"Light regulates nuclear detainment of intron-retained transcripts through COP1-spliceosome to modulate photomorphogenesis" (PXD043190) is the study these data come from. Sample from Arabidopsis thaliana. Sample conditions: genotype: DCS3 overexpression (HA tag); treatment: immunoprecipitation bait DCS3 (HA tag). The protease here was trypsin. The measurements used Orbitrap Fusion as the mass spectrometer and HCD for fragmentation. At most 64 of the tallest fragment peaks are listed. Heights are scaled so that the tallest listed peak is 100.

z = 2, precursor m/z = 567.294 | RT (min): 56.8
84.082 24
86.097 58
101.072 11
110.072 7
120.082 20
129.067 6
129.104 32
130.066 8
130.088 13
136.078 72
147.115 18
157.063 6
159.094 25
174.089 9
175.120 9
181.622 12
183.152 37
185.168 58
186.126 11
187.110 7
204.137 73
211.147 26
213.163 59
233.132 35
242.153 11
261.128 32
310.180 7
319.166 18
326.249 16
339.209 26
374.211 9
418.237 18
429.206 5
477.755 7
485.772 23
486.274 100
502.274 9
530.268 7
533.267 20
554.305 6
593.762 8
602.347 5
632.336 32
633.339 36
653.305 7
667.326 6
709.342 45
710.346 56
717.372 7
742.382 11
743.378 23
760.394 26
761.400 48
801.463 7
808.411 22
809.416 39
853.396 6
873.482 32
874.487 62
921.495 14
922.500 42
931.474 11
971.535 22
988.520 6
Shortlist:
- YPLQVDVDGK (confidence 0.99)
Elemental formula: C51H80N12O17 | Cleavages seen: 9 of 9 | Neutral mass: 1132.573 Da
Peaks accounted for:
84.082 24 Imm-K-NH3
86.097 58 Imm-L/I
101.072 11 Imm-Q
110.072 7 none
120.082 20 none
129.067 6 none
129.104 32 y1-H2O
130.066 8 none
130.088 13 y1-NH3
136.078 72 Imm-Y
147.115 18 y1
157.063 6 none
159.094 25 none
174.089 9 none
175.120 9 none
181.622 12 none
183.152 37 none
185.168 58 none
186.126 11 y2-H2O
187.110 7 y2-NH3
204.137 73 y2
211.147 26 none
213.163 59 none
233.132 35 a2
242.153 11 none
261.128 32 b2
310.180 7 none
319.166 18 y3
326.249 16 none
339.209 26 int PLQ
374.211 9 b3
418.237 18 y4
429.206 5 int VDVD
477.755 7 none
485.772 23 y9^2
486.274 100 none
502.274 9 b4
530.268 7 none
533.267 20 y5
554.305 6 none
593.762 8 none
602.347 5 none
632.336 32 y6
633.339 36 none
653.305 7 none
667.326 6 none
709.342 45 none
710.346 56 none
717.372 7 none
742.382 11 y7-H2O
743.378 23 none
760.394 26 y7
761.400 48 none
801.463 7 none
808.411 22 none
809.416 39 none
853.396 6 none
873.482 32 y8
874.487 62 none
921.495 14 none
922.500 42 none
931.474 11 none
971.535 22 none
988.520 6 none